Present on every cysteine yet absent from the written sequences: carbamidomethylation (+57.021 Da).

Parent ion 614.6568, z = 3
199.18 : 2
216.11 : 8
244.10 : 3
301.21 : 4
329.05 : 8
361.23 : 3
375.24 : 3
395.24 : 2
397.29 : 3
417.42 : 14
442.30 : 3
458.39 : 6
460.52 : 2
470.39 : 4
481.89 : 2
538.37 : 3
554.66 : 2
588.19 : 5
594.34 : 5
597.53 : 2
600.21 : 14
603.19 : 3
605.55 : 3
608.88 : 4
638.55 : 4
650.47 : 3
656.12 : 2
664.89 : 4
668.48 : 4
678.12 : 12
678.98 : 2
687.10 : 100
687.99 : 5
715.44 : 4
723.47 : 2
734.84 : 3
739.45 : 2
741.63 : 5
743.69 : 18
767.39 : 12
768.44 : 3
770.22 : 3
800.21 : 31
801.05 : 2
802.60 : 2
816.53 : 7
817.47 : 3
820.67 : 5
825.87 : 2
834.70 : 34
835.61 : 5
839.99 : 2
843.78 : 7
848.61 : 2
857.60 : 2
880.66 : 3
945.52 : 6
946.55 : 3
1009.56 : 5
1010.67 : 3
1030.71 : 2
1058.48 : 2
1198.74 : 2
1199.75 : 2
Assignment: no confident match
Precursor neutral mass: 1840.949 Da

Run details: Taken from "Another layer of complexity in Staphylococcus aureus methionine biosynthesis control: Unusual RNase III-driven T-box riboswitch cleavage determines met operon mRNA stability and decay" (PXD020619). Sample from Staphylococcus aureus subsp. aureus str. Newman. Recorded for this sample: strain: Newman; material: cells; medium: chemically defined medium without methionine; treatment: methionine addition after methionine deprivation; dose: 10 mM methionine; time: 60 min after methionine addition; method: Orbitrap Elite, label-free. Enzymatic digestion was performed using trypsin. MS2 fragmentation method: CID. The fragment scans are low resolution (about ±0.5 m/z).